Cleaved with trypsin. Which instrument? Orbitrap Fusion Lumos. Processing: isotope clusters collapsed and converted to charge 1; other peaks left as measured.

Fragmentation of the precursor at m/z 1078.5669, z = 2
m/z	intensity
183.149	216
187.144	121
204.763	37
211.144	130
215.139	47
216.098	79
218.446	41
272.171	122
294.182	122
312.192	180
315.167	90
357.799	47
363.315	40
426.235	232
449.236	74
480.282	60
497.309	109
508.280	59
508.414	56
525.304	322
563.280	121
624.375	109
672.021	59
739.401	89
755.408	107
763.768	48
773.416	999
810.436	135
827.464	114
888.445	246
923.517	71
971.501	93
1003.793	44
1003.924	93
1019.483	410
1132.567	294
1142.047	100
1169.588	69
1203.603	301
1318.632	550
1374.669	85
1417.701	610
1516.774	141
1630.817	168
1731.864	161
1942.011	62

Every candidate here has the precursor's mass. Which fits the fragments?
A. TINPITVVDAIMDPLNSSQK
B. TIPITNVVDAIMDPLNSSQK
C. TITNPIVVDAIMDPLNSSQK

The peptide is TIPITNVVDAIMDPLNSSQK (B). Matches (b and y ions) = 14 for A, 16 for B and 13 for C.

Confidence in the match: very high, 99%
Peak assignments: 449.236 (y4); 563.280 (y5); 773.416 (y7); 888.445 (y8); 1019.483 (y9); 1132.567 (y10); 1203.603 (y11); 1318.632 (y12); 1417.701 (y13); 1516.774 (y14); 1630.817 (y15); 1731.864 (y16); 1942.011 (y18); 971.501 (y18++); 215.139 (b2); 312.192 (b3); 755.408 (y7-H2O); 294.182 (b3-H2O); 187.144 (a2); 183.149 (internal IP-CO); 211.144 (internal IP); 216.098 (internal TN); 315.167 (internal TNV); 426.235 (internal PITN); 525.304 (internal PITNV); 624.375 (internal PITNVV)